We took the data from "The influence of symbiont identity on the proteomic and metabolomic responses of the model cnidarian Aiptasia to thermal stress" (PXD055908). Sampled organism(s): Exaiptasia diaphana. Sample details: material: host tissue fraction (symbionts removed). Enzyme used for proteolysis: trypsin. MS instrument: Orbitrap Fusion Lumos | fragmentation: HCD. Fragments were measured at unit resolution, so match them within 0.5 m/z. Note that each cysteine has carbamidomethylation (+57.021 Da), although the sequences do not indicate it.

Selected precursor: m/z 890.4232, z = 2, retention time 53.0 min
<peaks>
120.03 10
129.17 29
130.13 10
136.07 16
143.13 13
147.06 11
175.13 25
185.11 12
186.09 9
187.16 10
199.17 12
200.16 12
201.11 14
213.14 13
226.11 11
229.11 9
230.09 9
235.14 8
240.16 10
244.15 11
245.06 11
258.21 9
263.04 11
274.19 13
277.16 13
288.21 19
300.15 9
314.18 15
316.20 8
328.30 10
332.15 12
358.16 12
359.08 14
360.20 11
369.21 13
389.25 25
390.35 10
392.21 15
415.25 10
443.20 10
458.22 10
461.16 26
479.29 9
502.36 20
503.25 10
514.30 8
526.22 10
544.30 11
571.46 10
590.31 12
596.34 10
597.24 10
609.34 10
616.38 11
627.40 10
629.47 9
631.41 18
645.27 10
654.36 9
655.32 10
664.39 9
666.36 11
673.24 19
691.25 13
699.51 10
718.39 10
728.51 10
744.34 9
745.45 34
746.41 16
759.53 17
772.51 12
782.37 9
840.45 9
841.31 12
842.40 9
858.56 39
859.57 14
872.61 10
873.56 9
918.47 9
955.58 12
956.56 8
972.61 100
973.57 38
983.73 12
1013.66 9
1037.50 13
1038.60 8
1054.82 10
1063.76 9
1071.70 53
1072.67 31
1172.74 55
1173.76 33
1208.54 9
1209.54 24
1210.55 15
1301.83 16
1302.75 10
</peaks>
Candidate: ESDM(ox)ETVNLNEITLR
Confidence in the match: almost certain, 99%
PTMs: oxidation on M4; Formula: C72H122N20O30S; Theoretical neutral mass: 1778.8356 Da; Mass error: -2.1 ppm; Intensity explained: 44%; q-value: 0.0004; Measured neutral mass: 1778.832 Da
Peak annotations: 972.61 [y8]; 1172.74 [y10]; 1071.70 [y9]; 858.56 [y7]; 973.57 [y8 13C]; 745.45 [y6]; 1173.76 [y10 13C]; 1072.67 [y9 13C]; 461.16 [b4-H2O]; 175.13 [y1]; 389.25 [y3]; 502.36 [y4]; 288.21 [y2]; 631.41 [y5]; 746.41 [y6 13C]; 1301.83 [y11]; 314.18 [b3-H2O]; 859.57 [y7 13C]; 691.25 [b6-H2O]; 199.17 [b2-H2O]; 955.58 [y8-NH3]; 332.15 [b3]; 1302.75 [y11 13C]; 479.29 [b4]; 782.37 [y13²⁺]; 956.56 [y8-NH3 13C]